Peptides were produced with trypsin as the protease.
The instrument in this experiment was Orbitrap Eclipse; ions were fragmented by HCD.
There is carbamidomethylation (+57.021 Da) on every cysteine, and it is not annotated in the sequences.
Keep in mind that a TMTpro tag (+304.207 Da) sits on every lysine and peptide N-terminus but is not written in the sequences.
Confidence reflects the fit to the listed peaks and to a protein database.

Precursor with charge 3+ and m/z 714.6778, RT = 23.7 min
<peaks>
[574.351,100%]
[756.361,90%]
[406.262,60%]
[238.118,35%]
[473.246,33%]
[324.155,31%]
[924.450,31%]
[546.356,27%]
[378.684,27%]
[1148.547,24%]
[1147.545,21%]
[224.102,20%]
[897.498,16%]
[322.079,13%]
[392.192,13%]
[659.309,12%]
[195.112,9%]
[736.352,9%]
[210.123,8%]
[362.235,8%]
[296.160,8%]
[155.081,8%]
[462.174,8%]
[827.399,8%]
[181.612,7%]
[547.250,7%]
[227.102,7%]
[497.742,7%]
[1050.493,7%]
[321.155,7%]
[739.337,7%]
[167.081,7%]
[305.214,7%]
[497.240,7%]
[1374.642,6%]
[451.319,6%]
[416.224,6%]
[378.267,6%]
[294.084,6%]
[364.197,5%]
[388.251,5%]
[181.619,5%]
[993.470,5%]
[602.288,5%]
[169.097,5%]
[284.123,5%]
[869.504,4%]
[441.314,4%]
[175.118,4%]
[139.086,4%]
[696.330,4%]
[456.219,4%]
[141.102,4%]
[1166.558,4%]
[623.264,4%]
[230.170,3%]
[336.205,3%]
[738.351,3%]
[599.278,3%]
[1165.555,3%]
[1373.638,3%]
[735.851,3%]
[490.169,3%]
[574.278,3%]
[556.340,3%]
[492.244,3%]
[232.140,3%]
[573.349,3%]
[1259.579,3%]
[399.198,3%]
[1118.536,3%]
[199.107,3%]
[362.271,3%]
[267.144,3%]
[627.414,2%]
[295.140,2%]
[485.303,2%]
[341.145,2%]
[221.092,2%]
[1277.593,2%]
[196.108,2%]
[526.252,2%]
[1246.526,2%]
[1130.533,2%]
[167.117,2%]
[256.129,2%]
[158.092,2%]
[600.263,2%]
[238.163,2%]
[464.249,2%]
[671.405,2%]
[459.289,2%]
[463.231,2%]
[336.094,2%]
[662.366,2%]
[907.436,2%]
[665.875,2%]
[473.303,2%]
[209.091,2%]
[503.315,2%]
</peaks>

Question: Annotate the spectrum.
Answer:
y1 +R 175.118
y2 +G 232.140
y4 +PS 416.224
y5 +G 473.246
y6 +E 602.288
y7 +G 659.309
y8 +P 756.361
y8^2 378.684
y9 +A 827.399
y10 +P 924.450
y13^2 +PGS(+79.97) 623.264
b1 +T 406.262
b2 +P 503.315
b3 +A 574.351
b4 +P 671.405
b6 +PE 897.498
y1-NH3 158.092
y4-NH3 399.198
y5-NH3 456.219
y7-H2O^2 321.155
y8-H2O 738.351
y8-NH3 739.337
y11-H3PO4 993.470
y11-H3PO4^2 497.240
y12-H3PO4 1050.493
y13-H3PO4 1147.545
y13-H3PO4^2 574.278
y15-H3PO4 1373.638
y16-H3PO4^2 735.851
b2-H2O 485.303
b3-H2O 556.340
a1 378.267
a3 546.356
a6 869.504
internal-PA-CO 141.102
internal-PG 155.081
internal-PP-CO 167.117
internal-PA 169.097
internal-PP 195.112
internal-PE-CO 199.107
internal-PE-H2O 209.091
internal-PE 227.102
internal-EPG 284.123
internal-PGS(+79.97) 322.079
internal-PPE 324.155
internal-S(+79.97)PA 336.094
internal-PGEG 341.145
internal-PGS(+79.97)PA 490.169
internal-PAPPE 492.244
cleaved tag 305.214
y11-H3PO4^2 M+1 497.742
y13-H3PO4 M+1 1148.547

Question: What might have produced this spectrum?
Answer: TPAPPEPGS(+79.97)PAPGEGPSGR
Match confidence: 0.99

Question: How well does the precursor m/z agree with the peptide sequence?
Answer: m/z calculated: 714.6778. Resulting error: 0.0 ppm.

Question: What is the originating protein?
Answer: TCF3 fusion partner (TFPT, P0C1Z6), residues 172 to 190.

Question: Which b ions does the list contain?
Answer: b1, b2, b3, b4 and b6.